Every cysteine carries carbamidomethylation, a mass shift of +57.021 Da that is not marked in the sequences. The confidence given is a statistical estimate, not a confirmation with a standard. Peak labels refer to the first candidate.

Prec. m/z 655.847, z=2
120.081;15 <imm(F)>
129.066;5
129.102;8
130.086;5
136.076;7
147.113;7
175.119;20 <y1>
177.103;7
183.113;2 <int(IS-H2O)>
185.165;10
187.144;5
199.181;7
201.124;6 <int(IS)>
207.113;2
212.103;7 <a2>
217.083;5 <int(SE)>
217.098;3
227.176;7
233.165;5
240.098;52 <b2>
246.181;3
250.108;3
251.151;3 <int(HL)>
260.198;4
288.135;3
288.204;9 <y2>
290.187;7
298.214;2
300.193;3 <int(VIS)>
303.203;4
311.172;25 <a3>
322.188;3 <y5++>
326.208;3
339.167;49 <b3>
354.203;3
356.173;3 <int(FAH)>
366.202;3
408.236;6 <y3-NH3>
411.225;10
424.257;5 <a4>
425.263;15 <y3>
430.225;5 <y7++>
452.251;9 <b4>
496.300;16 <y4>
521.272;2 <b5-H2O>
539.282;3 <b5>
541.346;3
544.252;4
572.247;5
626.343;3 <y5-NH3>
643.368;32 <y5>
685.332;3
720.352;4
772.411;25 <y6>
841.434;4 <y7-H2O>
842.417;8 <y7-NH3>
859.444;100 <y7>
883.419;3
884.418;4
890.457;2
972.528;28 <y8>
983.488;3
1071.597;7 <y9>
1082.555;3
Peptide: [-17.0265]-QQVISEFAHLR (confidence 0.99)
Formula: C59H91N17O17 | Calculated mass: 1309.6779 Da | Intensity explained: 75% | Protein match: Tripartite motif-containing protein 10 (TRIM10, Q9UDY6) | Location: 183-193 | Protein's organism: Homo sapiens | Observed mass: 1309.679 Da

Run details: Sample organism: Homo sapiens. Proteins were subjected to digestion with trypsin. Note that fragmentation was by HCD.